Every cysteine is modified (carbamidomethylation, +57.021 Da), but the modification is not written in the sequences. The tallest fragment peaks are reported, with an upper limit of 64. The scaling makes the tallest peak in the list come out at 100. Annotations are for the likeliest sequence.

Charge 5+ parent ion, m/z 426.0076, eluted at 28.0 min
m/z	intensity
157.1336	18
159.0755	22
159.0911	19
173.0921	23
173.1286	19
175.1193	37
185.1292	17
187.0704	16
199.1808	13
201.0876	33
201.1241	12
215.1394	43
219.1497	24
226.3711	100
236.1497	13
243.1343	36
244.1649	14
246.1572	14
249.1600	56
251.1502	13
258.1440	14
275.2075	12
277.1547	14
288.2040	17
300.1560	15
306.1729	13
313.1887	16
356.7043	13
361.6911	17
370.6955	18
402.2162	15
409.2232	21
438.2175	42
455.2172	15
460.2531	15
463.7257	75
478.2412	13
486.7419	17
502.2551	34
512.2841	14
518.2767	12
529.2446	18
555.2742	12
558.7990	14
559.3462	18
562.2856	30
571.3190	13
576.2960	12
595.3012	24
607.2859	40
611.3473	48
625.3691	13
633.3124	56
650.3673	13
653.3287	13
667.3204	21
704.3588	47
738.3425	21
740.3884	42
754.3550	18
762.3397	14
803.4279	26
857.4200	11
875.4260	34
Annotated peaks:
- 463.7257: y8 2+
- 215.1394: a2
- 438.2175: b7 2+
- 740.3884: y6
- 175.1193: y1
- 243.1343: b2
- 875.4260: b7
- 370.6955: y6 2+
- 529.2446: y9 2+
- 486.7419: b8 2+
- 361.6911: y6-H2O 2+
- 455.2172: y8-NH3 2+
- 306.1729: y5 2+
- 518.2767: int(DFRV)
- 857.4200: b7-H2O
Best hit: LEDFRVDPPMGEEGNHKR
Certainty: 90%
PTMs: none | Chemical formula: C90H140N28O30S | Precursor mass error: +0.2 ppm | Intensity explained: 28% | Cleavages seen: 8 of 17 | Species: Homo sapiens | Precursor neutral mass: 2125.002 Da | Stretches of unproven order: L1-E2, D3-D7, G11-E12, G14-K17

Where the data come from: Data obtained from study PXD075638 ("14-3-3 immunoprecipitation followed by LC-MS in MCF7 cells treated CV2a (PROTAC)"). Source species: Homo sapiens. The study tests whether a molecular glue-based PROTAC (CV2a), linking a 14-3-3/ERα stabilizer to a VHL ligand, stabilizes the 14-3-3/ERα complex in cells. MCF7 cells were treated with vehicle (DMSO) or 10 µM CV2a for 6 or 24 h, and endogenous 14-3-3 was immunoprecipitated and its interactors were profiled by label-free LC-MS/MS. Experimental condition: strain: MCF7; material: cells; extract: pan-14-3-3 immunoprecipitation. enzyme=trypsin. Data were collected with HCD fragmentation on Orbitrap Exploris 480.